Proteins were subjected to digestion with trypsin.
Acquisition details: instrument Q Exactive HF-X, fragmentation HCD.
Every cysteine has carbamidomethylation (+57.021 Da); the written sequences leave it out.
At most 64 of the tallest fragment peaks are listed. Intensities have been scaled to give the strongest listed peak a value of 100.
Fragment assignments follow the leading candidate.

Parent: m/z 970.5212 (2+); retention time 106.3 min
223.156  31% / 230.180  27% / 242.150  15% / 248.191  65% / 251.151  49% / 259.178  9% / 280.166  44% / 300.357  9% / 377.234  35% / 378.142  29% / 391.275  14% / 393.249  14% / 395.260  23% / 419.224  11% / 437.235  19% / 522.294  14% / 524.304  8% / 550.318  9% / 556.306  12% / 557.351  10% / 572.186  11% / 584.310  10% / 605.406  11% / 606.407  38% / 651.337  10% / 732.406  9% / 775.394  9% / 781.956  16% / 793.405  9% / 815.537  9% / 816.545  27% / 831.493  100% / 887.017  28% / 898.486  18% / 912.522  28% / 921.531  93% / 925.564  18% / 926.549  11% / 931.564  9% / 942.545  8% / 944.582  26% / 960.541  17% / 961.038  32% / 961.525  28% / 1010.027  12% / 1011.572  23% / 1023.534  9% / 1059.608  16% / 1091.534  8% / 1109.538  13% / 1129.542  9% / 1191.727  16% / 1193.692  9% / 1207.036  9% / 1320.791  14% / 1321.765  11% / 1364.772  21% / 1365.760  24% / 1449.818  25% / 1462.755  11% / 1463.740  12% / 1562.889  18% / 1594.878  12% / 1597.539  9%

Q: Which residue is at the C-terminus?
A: The residue is lysine (K).

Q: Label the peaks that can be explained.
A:
230.18 → y2-H2O+
248.19 → y2+
280.17 → b3-H3PO4+
378.14 → b3+
393.25 → b4-H3PO4+
395.26 → y3+
522.29 → b5-H3PO4+
524.30 → y4+
584.31 → int PPLEF
651.34 → b6-H3PO4+
781.96 → y13++
831.49 → y7+
887.02 → y15++
898.49 → b8-H3PO4+
921.53 → parent-H3PO4++
926.55 → y8-H2O+
944.58 → y8+
961.53 → parent-H2O++
1011.57 → b9-H3PO4+
1059.61 → y9+
1091.53 → b9-H2O+
1109.54 → b9+
1191.73 → y10+
1320.79 → y11+
1449.82 → y12+
1562.89 → y13+
1594.88 → b14-H3PO4+

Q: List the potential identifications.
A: S[Phospho]PILEEK[Label:2H(4)]DIPPLEFPK[Label:2H(4)]
Estimated probability: 99%

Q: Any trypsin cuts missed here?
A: The peptide contains none.